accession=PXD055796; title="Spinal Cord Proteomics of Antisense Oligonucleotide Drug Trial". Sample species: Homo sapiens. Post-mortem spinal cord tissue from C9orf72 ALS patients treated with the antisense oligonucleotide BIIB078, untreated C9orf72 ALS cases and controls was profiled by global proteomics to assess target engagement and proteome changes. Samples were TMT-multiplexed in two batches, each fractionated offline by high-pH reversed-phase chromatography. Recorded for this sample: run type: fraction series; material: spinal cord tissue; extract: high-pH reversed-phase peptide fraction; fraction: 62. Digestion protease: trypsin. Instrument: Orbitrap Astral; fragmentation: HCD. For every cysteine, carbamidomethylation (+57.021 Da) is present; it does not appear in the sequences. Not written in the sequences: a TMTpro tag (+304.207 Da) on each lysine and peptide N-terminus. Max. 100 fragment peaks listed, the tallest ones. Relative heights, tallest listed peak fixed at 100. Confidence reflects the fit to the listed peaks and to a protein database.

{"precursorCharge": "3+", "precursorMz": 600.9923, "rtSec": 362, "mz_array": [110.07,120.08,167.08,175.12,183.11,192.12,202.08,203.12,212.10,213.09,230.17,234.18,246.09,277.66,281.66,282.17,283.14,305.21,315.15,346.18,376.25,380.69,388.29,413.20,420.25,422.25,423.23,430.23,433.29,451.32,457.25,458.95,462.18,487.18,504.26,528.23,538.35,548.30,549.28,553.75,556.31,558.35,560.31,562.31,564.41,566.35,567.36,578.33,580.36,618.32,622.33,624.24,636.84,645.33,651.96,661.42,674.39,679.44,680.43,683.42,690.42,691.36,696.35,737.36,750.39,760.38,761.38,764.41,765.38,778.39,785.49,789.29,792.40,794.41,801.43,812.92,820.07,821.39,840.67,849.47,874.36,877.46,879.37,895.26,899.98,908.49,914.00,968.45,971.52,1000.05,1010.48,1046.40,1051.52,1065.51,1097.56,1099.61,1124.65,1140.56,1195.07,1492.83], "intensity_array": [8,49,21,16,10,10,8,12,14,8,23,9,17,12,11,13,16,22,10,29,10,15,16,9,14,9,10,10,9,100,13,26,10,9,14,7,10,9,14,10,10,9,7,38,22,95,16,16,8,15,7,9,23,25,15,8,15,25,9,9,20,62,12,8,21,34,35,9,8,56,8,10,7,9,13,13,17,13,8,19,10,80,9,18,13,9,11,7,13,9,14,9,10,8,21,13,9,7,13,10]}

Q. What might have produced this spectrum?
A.
1) AGEESVMNLDK [0.99]

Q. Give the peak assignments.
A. intact tag 305.21 | b1 376.25 | y1 451.32 | b3 562.31 | y2 566.35 | y3-H2O 661.42 | y3 679.44 | b4 691.36 | a5 750.39 | b5-H2O 760.38 | b5 778.39 | a6 849.47 | b6 877.46

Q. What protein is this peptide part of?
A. Succinate dehydrogenase [ubiquinone] flavoprotein subunit, mitochondrial (SDHA, P31040), residues 488 to 498.

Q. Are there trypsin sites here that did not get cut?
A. There are none.

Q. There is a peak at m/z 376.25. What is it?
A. m/z 376.25 represents b1, namely the first residue (A), charge 1+.

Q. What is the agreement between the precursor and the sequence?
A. Since the calculated m/z is 600.9934, the error works out to -1.9 ppm.